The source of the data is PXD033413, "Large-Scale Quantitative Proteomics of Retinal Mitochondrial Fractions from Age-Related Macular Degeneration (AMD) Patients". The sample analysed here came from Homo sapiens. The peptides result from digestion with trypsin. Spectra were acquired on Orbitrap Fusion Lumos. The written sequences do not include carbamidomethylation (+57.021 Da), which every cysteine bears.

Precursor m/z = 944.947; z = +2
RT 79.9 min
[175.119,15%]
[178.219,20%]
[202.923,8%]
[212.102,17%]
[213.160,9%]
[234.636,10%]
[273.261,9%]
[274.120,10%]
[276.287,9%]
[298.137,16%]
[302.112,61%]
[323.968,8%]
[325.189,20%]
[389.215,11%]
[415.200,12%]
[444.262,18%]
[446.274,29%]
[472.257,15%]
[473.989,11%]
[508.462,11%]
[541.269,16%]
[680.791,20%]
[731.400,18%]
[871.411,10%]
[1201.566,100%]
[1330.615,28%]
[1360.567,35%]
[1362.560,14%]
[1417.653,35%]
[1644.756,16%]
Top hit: FPGGLSEPEEDIGDTAVR 90%
Modified residues: none
Matched intensity: 55%
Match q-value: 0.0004
From protein: Nucleoside diphosphate-linked moiety X motif 6 (NUDT6, P53370)
Position in protein: 173-190
Taxon: Homo sapiens
Precursor neutral mass: 1887.879 Da
Matched peaks:
[175.119,15%] [y1]
[178.219,20%] [unknown]
[202.923,8%] [unknown]
[212.102,17%] [internal-PGG]
[213.160,9%] [unknown]
[234.636,10%] [unknown]
[273.261,9%] [unknown]
[274.120,10%] [unknown]
[276.287,9%] [unknown]
[298.137,16%] [unknown]
[302.112,61%] [unknown]
[323.968,8%] [unknown]
[325.189,20%] [internal-PGGL]
[389.215,11%] [unknown]
[415.200,12%] [unknown]
[444.262,18%] [a5]
[446.274,29%] [y4]
[472.257,15%] [b5]
[473.989,11%] [unknown]
[508.462,11%] [unknown]
[541.269,16%] [b6-H2O]
[680.791,20%] [unknown]
[731.400,18%] [y7]
[871.411,10%] [y17^2]
[1201.566,100%] [y11]
[1330.615,28%] [y12]
[1360.567,35%] [unknown]
[1362.560,14%] [unknown]
[1417.653,35%] [y13]
[1644.756,16%] [y16]